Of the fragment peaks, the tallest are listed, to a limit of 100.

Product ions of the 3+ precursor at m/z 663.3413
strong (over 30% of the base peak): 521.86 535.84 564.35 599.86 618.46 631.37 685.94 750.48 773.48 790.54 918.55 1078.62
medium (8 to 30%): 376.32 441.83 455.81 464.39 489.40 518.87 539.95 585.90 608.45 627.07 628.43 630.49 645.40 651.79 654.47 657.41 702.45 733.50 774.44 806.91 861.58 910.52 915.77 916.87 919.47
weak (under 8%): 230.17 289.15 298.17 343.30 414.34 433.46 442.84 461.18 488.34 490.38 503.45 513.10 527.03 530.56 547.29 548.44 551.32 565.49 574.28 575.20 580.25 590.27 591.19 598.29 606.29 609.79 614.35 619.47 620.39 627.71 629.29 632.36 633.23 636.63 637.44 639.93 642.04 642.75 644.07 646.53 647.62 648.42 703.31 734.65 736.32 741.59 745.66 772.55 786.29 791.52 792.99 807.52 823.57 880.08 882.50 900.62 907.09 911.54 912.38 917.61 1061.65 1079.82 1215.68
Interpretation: (tmt)-IC(cam)AQAHC(cam)GAGDELK(tmt)
Estimated probability: 99%
Chemical formula: C77[13C]8H140N22[15N]2O26S2
Calculated monoisotopic mass: 1987.0021 Da
Backbone bonds with an ion: 13 of 13
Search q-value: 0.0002
From protein: Erythroid differentiation-related factor 1 (EDRF1, Q3B7T1)
Location: 912-925
Species: Homo sapiens
Neutral mass: 1987.002 Da
Stretches of unproven order: none
Identified fragments:
- 343.30: b1
- 376.32: y1
- 455.81: b6 2+
- 489.40: y2
- 490.38: y2 M+1
- 503.45: b2
- 535.84: b7 2+
- 539.95: y8 2+
- 564.35: b8 2+
- 574.28: b3
- 599.86: b9 2+
- 608.45: y9 2+
- 618.46: y3
- 619.47: y3 M+1
- 628.43: b10 2+
- 644.07: y10 2+
- 657.41: precursor-H2O 3+
- 685.94: b11 2+
- 702.45: b4
- 703.31: b4 M+1
- 733.50: y4
- 734.65: y4 M+1
- 750.48: b12 2+
- 773.48: b5
- 774.44: b5 M+1
- 790.54: y5
- 791.52: y5 M+1
- 806.91: b13 2+
- 823.57: y13 2+
- 861.58: y6
- 910.52: b6
- 911.54: b6 M+1
- 918.55: y7
- 919.47: y7 M+1
- 1078.62: y8
- 1215.68: y9

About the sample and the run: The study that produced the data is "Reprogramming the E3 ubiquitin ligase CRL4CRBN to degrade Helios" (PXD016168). This one is from Homo sapiens. Sample details: run type: fraction series; strain: Jurkat; material: cells; health: T-cell acute lymphoblastic leukemia cell line; time: 4 hours; tmt channels: vehicle (DMSO) x3, ALV1 1 µM, ALV2 1 µM; fraction: 23. Protein digestion was performed with trypsin. Note that the data were acquired on Orbitrap Fusion Lumos with CID fragmentation. Fragment m/z values are accurate only to about 0.5.